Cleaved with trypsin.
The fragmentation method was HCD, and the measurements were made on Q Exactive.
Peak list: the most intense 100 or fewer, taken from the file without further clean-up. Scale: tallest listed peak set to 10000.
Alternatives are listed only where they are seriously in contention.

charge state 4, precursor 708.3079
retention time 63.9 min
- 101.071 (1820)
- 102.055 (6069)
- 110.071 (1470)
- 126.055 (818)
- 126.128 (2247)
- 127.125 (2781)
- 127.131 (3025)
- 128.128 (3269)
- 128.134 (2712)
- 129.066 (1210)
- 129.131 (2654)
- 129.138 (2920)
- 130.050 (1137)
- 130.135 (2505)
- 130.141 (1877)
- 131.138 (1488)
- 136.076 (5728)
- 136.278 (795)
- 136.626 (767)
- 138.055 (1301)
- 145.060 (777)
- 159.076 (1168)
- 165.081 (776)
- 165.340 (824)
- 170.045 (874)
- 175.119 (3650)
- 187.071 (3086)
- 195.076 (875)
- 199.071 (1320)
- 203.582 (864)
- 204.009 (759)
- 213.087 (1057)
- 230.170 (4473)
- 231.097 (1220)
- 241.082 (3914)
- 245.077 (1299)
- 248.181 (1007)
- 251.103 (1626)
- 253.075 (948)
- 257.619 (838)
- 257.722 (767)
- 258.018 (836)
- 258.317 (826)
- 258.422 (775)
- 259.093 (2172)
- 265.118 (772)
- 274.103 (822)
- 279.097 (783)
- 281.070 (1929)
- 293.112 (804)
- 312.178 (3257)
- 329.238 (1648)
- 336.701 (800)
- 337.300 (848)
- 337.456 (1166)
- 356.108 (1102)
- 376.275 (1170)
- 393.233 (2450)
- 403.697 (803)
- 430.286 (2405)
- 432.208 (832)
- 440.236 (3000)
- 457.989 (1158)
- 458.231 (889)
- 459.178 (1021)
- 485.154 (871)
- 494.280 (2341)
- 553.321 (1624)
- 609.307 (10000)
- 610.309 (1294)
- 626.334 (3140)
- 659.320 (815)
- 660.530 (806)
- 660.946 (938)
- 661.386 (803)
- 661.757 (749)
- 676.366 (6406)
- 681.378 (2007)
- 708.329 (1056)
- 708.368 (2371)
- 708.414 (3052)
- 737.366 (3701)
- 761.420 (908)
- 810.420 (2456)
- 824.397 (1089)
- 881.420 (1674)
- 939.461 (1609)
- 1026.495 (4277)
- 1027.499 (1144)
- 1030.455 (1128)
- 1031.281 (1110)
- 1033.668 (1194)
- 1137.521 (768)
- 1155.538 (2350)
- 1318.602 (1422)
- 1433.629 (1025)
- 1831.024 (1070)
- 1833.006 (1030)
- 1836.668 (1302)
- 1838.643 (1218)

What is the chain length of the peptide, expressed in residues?
Length: 21 residues.

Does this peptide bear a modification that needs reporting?
Yes, modified as follows: a TMT 6/10/11-plex tag on the N-terminus.

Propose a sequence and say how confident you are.
[+229.1629]-YTDQSGEEEEDYESEEQLQHR
Match confidence: 99%

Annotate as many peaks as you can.
175.119: y1, 312.178: y2, 440.236: y3, 553.321: y4, 681.378: y5, 810.420: y6, 939.461: y7, 1026.495: y8, 1155.538: y9, 1318.602: y10, 1433.629: y11, 393.233: b1, 494.280: b2, 609.307: b3, 737.366: b4, 824.397: b5, 881.420: b6, 1137.521: y9-H2O, 274.103: internal SGE, 101.071: Imm-Q, 102.055: Imm-E, 110.071: Imm-H, 136.076: Imm-Y, 230.170: cleaved tag, 126.128: reporter ion, 127.125: reporter ion, 127.131: reporter ion, 128.128: reporter ion, 128.134: reporter ion, 129.131: reporter ion, 129.138: reporter ion, 130.135: reporter ion, 130.141: reporter ion, 131.138: reporter ion, 610.309: b3 13C, 1027.499: y8 13C

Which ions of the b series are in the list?
b1, b2, b3, b4, b5 and b6.

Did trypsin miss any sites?
No missed cleavages.

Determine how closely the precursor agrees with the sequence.
The calculated m/z comes out at 708.3086, for an error of -1.0 ppm.